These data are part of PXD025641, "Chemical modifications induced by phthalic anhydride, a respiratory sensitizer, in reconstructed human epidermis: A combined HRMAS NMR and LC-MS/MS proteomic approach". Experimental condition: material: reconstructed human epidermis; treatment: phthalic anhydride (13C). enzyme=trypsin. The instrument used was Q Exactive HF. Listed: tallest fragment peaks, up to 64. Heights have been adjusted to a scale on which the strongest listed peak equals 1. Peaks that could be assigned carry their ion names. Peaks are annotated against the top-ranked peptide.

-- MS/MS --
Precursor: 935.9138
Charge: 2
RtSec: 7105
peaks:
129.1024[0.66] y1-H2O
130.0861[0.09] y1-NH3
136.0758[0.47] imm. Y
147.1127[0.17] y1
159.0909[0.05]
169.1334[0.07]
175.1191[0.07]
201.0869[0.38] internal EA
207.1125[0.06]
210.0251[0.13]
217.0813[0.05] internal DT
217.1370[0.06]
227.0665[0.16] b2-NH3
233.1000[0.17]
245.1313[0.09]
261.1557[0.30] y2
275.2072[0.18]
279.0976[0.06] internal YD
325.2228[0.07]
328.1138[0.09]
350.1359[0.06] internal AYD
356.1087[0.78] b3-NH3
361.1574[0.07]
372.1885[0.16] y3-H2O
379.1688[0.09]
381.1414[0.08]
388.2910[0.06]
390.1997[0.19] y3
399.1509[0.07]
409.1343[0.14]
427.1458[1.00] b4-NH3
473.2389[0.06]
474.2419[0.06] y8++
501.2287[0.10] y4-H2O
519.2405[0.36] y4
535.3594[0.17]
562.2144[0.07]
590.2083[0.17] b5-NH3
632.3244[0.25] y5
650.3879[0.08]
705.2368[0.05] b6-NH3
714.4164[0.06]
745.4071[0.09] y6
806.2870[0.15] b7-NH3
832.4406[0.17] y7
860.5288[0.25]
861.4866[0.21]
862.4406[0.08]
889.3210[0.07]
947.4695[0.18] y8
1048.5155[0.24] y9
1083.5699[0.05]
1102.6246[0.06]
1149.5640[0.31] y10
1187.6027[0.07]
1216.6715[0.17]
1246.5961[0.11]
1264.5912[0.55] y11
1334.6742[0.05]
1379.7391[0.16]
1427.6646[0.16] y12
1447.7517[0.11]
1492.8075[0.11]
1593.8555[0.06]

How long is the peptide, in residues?
The peptide is 16 residues long.

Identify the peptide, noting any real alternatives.
QDEAYDTTDSLLEENK
ID confidence: almost certain